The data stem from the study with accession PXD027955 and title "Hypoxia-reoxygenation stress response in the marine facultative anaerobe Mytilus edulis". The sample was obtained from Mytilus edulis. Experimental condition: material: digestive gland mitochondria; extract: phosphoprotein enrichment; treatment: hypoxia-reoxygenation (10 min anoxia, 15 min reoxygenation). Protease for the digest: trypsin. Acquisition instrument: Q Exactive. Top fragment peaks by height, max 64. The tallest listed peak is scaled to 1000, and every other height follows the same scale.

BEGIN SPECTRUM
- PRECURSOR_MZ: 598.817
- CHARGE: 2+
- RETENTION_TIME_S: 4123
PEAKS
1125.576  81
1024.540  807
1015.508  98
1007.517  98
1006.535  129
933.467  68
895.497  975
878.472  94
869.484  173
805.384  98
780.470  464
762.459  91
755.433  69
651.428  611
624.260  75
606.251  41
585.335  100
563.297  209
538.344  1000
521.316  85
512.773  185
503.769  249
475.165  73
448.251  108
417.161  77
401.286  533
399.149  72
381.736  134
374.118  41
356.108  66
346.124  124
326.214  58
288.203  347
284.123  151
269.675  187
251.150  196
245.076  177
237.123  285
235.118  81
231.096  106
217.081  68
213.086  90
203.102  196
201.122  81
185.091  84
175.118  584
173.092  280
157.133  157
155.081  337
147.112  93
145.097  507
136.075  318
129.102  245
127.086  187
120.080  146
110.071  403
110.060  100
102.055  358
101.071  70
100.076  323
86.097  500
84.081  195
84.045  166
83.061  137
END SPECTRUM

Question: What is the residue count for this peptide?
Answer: 10 residues.

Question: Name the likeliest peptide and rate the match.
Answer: ATEDELHLLR (prob. 0.99)

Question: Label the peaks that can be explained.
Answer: 84.045 is immonium E-H2O, 86.097 is immonium L/I, 102.055 is immonium E, 110.071 is immonium H, 145.097 is a_2, 155.081 is b_2-H2O, 173.092 is b_2, 175.118 is y_1, 203.102 is TE-CO internal, 213.086 is TE-H2O internal, 217.081 is ED-CO internal, 231.096 is TE internal, 245.076 is ED internal, 251.150 is LH internal, 284.123 is b_3-H2O, 288.203 is y_2, 326.214 is y_5++, 346.124 is TED internal, 356.108 is EDE-H2O internal, 374.118 is EDE internal, 381.736 is y_6-H2O++, 399.149 is b_4-H2O, 401.286 is y_3, 417.161 is b_4, 448.251 is y_7++, 475.165 is TEDE internal, 503.769 is y_8-H2O++, 512.773 is y_8++, 521.316 is y_4-NH3, 538.344 is y_4, 563.297 is y_9++, 651.428 is y_5, 762.459 is y_6-H2O, 780.470 is y_6, 878.472 is y_7-NH3, 895.497 is y_7, 1006.535 is y_8-H2O, 1007.517 is y_8-NH3, 1024.540 is y_8